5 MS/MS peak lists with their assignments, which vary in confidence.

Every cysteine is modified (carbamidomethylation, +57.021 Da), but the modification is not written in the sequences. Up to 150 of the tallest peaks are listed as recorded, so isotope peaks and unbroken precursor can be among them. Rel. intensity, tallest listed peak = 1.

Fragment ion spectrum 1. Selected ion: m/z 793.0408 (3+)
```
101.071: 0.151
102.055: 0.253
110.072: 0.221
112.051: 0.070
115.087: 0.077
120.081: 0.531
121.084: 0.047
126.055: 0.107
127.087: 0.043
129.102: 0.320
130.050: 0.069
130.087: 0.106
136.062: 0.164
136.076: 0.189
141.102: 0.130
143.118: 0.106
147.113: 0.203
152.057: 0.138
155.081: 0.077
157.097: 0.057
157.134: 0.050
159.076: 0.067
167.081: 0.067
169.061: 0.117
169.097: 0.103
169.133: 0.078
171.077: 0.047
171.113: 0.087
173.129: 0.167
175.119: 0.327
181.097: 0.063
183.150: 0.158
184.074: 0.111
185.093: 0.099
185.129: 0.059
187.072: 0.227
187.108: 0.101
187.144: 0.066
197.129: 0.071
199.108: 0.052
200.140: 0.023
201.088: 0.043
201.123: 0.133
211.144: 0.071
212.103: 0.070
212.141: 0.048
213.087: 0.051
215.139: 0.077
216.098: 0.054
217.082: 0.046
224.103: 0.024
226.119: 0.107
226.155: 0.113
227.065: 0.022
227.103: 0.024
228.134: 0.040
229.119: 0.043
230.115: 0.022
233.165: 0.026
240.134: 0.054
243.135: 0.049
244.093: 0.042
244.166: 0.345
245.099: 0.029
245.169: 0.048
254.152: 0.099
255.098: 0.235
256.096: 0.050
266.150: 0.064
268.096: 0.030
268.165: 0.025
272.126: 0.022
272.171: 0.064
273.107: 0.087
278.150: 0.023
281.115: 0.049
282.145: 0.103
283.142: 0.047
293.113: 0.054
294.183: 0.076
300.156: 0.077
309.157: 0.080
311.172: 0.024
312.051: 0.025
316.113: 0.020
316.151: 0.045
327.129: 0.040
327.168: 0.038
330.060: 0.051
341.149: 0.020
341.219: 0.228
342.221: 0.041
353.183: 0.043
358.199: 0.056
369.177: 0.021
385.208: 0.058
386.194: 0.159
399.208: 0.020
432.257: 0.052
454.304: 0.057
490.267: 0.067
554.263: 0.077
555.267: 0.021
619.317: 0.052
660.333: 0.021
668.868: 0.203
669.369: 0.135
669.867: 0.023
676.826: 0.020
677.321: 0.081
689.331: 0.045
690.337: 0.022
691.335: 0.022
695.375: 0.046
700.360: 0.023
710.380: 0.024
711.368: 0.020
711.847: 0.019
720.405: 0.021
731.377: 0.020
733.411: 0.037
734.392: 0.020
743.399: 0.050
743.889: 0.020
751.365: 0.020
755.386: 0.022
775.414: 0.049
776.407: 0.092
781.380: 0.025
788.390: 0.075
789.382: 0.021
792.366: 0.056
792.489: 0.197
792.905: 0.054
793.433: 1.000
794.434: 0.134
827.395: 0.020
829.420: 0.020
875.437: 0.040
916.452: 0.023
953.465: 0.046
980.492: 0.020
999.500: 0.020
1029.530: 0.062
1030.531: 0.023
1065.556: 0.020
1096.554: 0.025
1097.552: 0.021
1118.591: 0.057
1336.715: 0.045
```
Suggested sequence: EGLADTSLY(ph)EVAQQAHEPLPK as its M+1 isotope 0.45 or EGLADTS(ph)LYEVAQQAHEPLPK as its M+1 isotope 0.20 or EGLADT(ph)SLYEVAQQAHEPLPK as its M+1 isotope 0.10 or none of these 0.25
The peaks do not settle the modification site.
Fragment ions (first sequence): imm Q (101.071), a1 (102.055), imm H (110.072), y1-H2O (129.102), y1-NH3 (130.087), imm Y (136.076), y1 (147.113), a2 (159.076), b2-H2O (169.061), b2 (187.072), y2-H2O (226.155), y2 (244.166), y2+i (245.169), b3-H2O (282.145), b3 (300.156), b4-H2O (353.183), y4 (454.304), y6 (720.405), y10 (1118.591)

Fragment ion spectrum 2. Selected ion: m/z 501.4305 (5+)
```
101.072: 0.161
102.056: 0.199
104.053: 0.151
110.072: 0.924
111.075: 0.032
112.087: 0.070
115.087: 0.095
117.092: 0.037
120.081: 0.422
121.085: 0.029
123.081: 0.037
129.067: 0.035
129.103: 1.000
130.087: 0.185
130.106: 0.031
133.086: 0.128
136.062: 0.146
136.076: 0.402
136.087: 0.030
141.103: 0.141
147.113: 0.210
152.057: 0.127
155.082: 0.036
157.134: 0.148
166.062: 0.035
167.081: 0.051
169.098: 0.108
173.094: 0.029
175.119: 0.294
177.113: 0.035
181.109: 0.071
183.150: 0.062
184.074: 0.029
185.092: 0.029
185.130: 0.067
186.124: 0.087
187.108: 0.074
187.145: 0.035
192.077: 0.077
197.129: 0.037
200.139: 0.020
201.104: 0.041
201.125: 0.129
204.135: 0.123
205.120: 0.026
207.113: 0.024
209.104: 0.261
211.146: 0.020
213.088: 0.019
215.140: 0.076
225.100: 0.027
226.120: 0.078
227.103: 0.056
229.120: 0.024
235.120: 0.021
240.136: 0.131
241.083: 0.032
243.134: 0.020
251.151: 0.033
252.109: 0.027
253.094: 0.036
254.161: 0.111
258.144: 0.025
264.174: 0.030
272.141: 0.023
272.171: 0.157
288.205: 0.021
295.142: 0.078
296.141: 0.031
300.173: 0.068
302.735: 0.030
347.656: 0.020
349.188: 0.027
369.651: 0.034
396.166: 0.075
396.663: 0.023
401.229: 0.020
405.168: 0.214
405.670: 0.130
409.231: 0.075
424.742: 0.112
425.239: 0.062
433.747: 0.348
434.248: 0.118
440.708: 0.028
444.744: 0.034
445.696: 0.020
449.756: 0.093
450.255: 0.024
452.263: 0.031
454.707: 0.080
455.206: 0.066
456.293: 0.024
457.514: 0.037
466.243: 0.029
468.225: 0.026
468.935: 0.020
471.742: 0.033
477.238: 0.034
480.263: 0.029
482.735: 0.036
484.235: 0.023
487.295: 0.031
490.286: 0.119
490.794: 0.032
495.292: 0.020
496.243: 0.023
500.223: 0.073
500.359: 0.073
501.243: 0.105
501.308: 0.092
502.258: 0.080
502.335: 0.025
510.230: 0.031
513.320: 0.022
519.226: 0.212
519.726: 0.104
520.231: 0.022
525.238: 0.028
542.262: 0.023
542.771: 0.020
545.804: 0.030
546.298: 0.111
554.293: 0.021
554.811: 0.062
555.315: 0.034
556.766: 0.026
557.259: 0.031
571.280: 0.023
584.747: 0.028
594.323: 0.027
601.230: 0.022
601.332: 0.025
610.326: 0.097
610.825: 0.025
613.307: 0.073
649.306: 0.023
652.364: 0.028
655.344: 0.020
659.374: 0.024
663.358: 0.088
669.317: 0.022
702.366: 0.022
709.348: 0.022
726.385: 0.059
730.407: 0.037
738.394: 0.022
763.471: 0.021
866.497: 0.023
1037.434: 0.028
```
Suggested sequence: AHSFNHDVEMQELPRPDS(ph)KGK as its M+1 isotope 0.98
Protein: Phospholipase D1 (NCU03955, Q7RZB3)
Position in protein: 1376-1396
Fragment ions: imm Q (101.072), imm E (102.056), imm M (104.053), imm H (110.072), imm H+i (111.075), imm R-NH3 (112.087), imm F (120.081), imm F+i (121.085), y1-H2O (129.103), y1-NH3 (130.087), y1-H2O+i (130.106), y1 (147.113), y4³⁺ (167.081), a2 (181.109), y2-H2O (186.124), y2-NH3 (187.108), y2 (204.135), b2 (209.104), b6²⁺ (347.656), b7-H2O²⁺ (396.166), b7²⁺ (405.168), b7²⁺+i (405.670), y8-H3PO4²⁺ (433.747), y8-H3PO4²⁺+i (434.248), b8-H2O²⁺ (445.696), b8²⁺ (454.707), b8²⁺+i (455.206), int(PRPD) (466.243), y8²⁺ (482.735), y9-H3PO4²⁺ (490.286), b9²⁺ (519.226), b9²⁺+i (519.726), b9²⁺+2i (520.231), y10-H3PO4²⁺ (554.811), y10-H3PO4²⁺+i (555.315), b10²⁺ (584.747), y16³⁺ (649.306), b9 (1037.434)

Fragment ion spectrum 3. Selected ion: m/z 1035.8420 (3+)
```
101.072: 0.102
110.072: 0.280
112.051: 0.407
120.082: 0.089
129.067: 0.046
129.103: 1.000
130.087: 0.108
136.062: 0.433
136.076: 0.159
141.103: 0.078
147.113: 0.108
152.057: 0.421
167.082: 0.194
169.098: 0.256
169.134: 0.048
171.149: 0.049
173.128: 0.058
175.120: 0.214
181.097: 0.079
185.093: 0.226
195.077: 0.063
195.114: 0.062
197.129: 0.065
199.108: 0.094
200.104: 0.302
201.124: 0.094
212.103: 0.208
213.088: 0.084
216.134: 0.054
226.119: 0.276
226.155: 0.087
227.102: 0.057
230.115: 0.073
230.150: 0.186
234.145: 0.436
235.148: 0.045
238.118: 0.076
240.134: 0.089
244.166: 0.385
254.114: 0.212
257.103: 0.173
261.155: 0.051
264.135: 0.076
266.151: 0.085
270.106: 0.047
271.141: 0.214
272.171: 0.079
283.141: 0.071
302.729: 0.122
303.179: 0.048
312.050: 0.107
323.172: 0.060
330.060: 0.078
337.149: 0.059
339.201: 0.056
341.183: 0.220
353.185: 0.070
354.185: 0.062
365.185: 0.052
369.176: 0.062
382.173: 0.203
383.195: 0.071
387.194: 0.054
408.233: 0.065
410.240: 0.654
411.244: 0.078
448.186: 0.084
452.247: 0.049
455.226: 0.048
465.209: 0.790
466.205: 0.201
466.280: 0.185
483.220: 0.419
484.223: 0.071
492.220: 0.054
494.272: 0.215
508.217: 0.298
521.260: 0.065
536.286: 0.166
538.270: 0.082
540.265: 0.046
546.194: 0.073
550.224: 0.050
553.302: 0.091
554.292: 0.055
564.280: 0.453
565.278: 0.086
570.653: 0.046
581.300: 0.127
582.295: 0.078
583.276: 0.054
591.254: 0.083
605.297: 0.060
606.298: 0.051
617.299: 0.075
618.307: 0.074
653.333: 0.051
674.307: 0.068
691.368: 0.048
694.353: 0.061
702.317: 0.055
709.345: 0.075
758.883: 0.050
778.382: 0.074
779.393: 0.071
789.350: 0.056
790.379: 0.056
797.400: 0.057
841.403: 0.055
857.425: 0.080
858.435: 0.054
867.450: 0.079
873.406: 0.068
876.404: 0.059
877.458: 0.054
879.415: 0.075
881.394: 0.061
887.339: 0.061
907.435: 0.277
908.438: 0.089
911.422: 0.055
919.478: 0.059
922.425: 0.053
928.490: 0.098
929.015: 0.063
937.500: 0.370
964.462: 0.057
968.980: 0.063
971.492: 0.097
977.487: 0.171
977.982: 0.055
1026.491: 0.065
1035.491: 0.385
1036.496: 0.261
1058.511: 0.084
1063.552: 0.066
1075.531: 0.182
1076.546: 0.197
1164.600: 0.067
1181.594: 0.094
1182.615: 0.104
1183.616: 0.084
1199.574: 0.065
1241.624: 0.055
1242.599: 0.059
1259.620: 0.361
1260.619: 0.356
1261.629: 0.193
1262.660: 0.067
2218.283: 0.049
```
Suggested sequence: unidentified

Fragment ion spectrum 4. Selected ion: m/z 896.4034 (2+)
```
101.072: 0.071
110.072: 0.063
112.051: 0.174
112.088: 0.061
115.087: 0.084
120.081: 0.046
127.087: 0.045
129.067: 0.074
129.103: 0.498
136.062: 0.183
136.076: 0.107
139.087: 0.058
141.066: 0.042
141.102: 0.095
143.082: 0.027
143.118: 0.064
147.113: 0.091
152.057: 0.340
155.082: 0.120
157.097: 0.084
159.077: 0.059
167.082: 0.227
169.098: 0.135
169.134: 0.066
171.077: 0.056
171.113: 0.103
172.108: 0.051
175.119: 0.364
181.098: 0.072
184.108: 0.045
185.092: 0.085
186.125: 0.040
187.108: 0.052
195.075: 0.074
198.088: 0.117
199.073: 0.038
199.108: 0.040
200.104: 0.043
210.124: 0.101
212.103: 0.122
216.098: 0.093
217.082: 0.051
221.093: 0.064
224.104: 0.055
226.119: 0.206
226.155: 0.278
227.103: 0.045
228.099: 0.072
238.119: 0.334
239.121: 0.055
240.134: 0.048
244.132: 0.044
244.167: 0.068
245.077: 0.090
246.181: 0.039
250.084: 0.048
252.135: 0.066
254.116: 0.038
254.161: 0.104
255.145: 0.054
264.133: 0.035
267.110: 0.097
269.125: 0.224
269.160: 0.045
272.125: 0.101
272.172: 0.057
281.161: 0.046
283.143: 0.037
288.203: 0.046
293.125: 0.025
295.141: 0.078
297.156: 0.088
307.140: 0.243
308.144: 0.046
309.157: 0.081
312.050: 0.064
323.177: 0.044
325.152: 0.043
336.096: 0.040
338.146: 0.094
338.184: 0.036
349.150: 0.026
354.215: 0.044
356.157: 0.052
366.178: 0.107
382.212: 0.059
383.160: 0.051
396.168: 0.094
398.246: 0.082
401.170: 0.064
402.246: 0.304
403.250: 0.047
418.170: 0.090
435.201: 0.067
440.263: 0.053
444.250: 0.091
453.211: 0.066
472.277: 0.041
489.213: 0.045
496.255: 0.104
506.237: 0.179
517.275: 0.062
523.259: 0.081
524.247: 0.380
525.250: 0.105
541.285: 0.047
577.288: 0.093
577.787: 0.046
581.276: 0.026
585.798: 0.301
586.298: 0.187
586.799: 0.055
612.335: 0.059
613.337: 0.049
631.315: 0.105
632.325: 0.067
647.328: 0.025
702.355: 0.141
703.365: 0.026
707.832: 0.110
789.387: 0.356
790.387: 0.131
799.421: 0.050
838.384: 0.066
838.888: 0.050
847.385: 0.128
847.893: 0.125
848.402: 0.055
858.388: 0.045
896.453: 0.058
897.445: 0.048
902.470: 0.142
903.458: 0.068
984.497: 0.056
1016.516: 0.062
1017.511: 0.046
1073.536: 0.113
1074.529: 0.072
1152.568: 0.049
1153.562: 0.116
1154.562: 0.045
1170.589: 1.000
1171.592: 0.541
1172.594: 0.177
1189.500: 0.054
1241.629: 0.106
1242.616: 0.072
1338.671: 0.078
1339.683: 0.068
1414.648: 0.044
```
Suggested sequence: GASAS(ph)PAPGNLSANDNIR 0.95
Protein: Probable ATP-citrate synthase subunit 1 (B14D6.310, Q8X097)
Position in protein: 14-31
Cleavage: one end was not made by the enzyme
Fragment ions: a2 (101.072), imm R-NH3 (112.088), b2 (129.067), y1 (175.119), b3-H2O (198.088), b3 (216.098), int(APG) (226.119), b4-H2O (269.125), y2 (288.203), int(AS(ph)P) (336.096), b5-H3PO4 (356.157), int(PGNL) (382.212), y3 (402.246), y3+i (403.250), b6-H3PO4 (453.211), y4 (517.275), b7-H3PO4 (524.247), b7-H3PO4+i (525.250), y11-NH3²⁺ (577.288), y11-NH3²⁺+i (577.787), y11²⁺ (585.798), y11²⁺+i (586.298), y11²⁺+2i (586.799), y5 (631.315), y6 (702.355), y7 (789.387), y7+i (790.387), y8 (902.470), y9 (1016.516), y9+i (1017.511), y10 (1073.536), y11-H2O (1152.568), y11-NH3 (1153.562), y11-NH3+i (1154.562), y11 (1170.589), y11+i (1171.592), y11+2i (1172.594), y12 (1241.629), y13 (1338.671), y13+i (1339.683)

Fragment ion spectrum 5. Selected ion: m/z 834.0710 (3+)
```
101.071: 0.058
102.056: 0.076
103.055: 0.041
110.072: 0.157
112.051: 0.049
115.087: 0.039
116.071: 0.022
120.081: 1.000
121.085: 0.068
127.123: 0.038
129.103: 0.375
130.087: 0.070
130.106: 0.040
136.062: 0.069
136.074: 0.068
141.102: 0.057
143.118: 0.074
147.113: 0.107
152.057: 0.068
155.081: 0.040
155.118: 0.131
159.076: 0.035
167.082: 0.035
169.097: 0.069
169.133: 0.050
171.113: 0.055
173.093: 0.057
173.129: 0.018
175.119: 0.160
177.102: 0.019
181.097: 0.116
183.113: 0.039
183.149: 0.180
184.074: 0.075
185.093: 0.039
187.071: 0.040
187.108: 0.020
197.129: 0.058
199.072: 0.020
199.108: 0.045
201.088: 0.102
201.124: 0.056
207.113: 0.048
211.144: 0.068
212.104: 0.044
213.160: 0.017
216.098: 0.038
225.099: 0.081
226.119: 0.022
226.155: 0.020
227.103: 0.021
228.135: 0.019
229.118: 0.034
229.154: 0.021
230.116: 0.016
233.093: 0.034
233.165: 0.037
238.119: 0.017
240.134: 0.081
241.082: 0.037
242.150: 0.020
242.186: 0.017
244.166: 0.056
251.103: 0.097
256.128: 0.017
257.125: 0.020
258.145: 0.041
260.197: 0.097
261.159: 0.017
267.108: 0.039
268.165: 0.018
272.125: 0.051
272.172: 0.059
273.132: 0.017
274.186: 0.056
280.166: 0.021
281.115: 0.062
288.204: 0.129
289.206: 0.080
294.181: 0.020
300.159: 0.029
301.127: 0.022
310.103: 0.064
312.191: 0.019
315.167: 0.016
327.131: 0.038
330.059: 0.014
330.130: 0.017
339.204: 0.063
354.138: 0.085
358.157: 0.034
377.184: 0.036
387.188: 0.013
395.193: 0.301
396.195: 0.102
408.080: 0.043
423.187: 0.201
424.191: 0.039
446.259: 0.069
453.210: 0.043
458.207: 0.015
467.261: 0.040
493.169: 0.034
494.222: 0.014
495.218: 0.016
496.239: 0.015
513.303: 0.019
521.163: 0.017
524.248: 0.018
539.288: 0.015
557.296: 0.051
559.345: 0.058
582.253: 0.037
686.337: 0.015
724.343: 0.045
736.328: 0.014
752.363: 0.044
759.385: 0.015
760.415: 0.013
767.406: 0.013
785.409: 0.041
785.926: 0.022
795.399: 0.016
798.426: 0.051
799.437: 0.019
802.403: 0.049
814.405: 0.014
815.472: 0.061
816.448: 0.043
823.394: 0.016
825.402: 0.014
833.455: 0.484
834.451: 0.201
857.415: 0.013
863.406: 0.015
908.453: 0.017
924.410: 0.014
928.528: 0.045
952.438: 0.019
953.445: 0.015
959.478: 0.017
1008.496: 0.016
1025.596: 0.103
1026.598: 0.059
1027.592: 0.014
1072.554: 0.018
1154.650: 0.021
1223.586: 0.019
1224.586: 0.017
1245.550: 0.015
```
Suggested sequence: unassigned

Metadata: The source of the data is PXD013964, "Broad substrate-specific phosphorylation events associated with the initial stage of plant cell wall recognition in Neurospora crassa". The sample was sourced from Neurospora crassa. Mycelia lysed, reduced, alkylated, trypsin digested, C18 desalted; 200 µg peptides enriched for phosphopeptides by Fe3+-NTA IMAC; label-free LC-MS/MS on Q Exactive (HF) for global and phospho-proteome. The digesting enzyme was trypsin.